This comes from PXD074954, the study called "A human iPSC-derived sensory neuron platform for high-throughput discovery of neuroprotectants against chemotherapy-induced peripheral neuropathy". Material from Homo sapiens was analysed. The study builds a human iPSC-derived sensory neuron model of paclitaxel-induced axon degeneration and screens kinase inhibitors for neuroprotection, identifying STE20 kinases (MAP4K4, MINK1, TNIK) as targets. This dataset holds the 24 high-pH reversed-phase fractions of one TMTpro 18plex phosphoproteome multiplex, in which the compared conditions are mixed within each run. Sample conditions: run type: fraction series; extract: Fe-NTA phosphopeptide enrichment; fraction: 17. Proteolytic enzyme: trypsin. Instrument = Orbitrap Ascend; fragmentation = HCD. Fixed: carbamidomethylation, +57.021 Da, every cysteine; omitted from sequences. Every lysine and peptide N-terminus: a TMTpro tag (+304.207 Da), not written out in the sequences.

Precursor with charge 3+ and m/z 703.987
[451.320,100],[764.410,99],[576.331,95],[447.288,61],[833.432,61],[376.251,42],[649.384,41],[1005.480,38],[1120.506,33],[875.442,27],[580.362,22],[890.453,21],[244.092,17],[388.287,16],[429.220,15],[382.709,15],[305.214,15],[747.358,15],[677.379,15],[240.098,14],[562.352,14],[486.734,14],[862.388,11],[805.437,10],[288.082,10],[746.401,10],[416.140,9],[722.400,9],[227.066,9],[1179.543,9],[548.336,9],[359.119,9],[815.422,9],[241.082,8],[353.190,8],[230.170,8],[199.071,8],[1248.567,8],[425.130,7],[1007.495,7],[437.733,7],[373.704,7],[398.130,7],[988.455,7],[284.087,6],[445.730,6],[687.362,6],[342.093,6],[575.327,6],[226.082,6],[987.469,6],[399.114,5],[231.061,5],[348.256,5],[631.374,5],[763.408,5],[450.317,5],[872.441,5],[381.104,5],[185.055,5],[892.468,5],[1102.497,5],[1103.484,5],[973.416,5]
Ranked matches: {"AAEEQGDDQDS[Phospho]EK": "confident"}
Mods: phosphorylation on S11 | Theoretical neutral mass: 2108.9396 Da | Backbone bonds with an ion: 11 of 12 | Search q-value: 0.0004 | Stretches of unproven order: E4-Q5
Labelled peaks:
ion	m/z
internal DD	231.06
internal DQ	244.09
internal GDD	288.08
whole tag	305.21
a1	348.26
internal DDQ	359.12
b1	376.25
y4-H3PO4(2+)	382.71
internal QGDD	416.14
b2	447.29
y1	451.32
a3	548.34
y2-H2O	562.35
b3	576.33
y2	580.36
y3-H3PO4	649.38
b4-H2O	687.36
y3	747.36
y4-H3PO4	764.41
a5	805.44
b5-H2O	815.42
b5	833.43
y4	862.39
b6-H2O	872.44
b6	890.45
y5-H3PO4	892.47
y5-NH3	973.42
b7-H2O	987.47
b7-NH3	988.46
b7	1005.48
y6-H3PO4	1007.50
b8-H2O	1102.50
b8-NH3	1103.48
b8	1120.51
y8-H3PO4	1179.54
b9	1248.57